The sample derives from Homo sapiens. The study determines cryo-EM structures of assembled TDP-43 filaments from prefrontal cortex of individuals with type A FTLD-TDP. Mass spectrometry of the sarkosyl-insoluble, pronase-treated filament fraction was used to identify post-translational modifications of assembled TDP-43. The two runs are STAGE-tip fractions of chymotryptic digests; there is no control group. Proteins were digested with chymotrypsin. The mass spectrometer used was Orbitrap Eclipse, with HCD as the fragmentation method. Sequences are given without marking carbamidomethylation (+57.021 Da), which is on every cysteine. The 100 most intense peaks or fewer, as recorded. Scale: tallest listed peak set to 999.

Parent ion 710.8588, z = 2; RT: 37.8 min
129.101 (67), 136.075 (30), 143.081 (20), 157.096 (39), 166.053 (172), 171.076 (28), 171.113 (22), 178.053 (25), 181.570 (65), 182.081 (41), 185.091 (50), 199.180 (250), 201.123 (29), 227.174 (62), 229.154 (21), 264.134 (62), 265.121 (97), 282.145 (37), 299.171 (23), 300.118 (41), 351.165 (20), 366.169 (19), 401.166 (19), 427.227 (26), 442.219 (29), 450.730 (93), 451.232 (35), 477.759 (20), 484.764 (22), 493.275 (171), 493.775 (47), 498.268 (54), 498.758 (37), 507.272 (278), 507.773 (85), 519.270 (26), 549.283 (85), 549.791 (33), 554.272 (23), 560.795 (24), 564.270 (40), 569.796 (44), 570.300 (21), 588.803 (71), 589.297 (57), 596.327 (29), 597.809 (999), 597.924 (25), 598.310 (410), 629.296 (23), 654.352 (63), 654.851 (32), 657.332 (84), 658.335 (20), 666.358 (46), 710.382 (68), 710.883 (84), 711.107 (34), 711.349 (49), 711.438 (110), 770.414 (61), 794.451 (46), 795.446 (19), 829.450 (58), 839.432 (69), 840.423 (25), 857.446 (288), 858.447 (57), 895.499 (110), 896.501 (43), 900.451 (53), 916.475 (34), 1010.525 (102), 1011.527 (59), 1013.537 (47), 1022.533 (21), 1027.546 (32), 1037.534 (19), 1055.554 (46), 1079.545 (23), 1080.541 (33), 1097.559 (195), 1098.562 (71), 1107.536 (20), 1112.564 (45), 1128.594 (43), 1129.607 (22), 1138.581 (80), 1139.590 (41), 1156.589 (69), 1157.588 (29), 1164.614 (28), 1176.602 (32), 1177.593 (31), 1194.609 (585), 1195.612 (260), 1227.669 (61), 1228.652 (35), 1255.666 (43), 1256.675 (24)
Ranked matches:
- LGTRNDLSPTTVM[+15.9949] (near certain)
PTMs: oxidation on M13
Chemical formula: C58H101N17O22S
Error: +0.2 ppm
Cleavages seen: 8 of 12
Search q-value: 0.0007
Taxon: Homo sapiens
Termini: one end was not made by the enzyme
Order not fixed by the main ion series: L1-G2, T3-D6
Interpreted peaks:
  166.053 y1
  171.113 b2
  201.123 y2-CH4SO
  265.121 y2
  366.169 y3
  477.759 b9²⁺
  519.270 b10-H2O²⁺
  564.270 y5
  569.796 b11-H2O²⁺
  570.300 b11-H2O²⁺+i
  657.332 b6
  658.335 b6+i
  770.414 b7
  829.450 a8
  839.432 b8-H2O
  840.423 b8-NH3
  857.446 b8
  858.447 b8+i
  1027.546 a10
  1037.534 b10-H2O
  1055.554 b10
  1128.594 a11
  1129.607 a11+i
  1138.581 b11-H2O
  1139.590 b11-H2O+i
  1156.589 b11
  1157.588 b11+i
  1227.669 a12
  1255.666 b12
  1256.675 b12+i